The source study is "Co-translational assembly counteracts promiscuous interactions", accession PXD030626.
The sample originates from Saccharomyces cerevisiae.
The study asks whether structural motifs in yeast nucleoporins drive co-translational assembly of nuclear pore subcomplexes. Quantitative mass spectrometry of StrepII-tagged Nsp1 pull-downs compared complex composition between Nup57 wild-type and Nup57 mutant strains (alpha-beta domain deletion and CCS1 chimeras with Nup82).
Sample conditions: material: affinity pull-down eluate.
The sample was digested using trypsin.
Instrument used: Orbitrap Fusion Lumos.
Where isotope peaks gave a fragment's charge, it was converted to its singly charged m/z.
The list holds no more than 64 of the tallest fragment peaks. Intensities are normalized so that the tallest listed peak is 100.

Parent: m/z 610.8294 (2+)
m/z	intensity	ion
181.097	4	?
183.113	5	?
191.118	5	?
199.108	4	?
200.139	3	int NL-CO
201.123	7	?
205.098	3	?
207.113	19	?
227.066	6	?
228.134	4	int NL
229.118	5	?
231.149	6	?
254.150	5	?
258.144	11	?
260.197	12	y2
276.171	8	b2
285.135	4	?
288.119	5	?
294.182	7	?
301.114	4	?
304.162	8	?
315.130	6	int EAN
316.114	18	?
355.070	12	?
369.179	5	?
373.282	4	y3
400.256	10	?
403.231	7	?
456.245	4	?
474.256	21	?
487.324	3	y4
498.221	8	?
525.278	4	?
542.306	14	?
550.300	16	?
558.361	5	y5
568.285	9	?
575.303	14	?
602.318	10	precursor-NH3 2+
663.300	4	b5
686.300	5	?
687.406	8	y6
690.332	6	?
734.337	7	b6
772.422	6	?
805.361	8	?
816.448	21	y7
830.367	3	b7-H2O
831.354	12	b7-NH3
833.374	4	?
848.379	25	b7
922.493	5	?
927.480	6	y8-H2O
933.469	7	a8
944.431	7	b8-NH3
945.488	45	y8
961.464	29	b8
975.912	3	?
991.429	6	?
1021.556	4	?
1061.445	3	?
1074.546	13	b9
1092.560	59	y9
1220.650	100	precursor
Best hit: KFEEEANLLK [confident]
PTMs: none
Chemical formula: C55H89N13O18
Mass error: -0.5 ppm
Intensity explained: 58%
Bonds covered: 9 of 9
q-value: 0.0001
Residues whose order the peaks leave open: none